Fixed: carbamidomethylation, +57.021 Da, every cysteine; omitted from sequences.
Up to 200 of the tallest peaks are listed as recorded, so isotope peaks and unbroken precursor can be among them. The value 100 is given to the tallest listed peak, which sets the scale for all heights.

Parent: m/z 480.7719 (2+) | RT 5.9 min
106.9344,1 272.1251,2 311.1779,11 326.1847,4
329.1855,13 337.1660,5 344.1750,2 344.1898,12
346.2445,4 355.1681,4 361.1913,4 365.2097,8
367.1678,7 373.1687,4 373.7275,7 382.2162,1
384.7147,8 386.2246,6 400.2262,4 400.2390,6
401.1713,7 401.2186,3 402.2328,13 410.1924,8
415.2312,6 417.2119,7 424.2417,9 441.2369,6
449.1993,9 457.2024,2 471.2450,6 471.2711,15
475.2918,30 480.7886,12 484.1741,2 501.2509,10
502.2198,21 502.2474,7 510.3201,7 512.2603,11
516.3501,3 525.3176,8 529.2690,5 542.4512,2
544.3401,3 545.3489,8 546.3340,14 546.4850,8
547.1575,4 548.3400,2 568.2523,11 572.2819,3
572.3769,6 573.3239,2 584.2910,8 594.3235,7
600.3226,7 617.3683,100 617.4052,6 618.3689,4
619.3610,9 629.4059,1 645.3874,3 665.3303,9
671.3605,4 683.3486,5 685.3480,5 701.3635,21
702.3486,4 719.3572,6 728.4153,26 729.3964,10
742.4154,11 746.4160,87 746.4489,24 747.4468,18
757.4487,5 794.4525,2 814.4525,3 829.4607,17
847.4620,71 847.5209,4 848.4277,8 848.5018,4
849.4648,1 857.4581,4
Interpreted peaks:
- 346.2445: y3 +KAK
- 475.2918: y4 +E
- 546.3340: y5 +A
- 617.3683: y6 +A
- 746.4160: y7 +E
- 847.4620: y8 +T
- 424.2417: y8^2
- 344.1750: b3 +LTE
- 814.4525: b8
- 728.4153: y7-18
- 729.3964: y7-17
- 829.4607: y8-18
- 415.2312: y8-18^2
- 272.1251: internal EAA
- 329.1855: internal AEK
- 400.2262: internal AAEK
- 401.1713: internal EAAE
- 618.3689: y6 M+1
Rank 1: LTEAAEKAK (99%)
Formula: C41H73N11O15
Theoretical neutral mass: 959.5288 Da
Intensity explained: 47%
Cleavages seen: 7 of 8
Observed mass: 959.529 Da

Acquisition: The sample was sourced from Arabidopsis thaliana. The sample was digested using trypsin. How were the spectra acquired? On timsTOF Pro, using CID.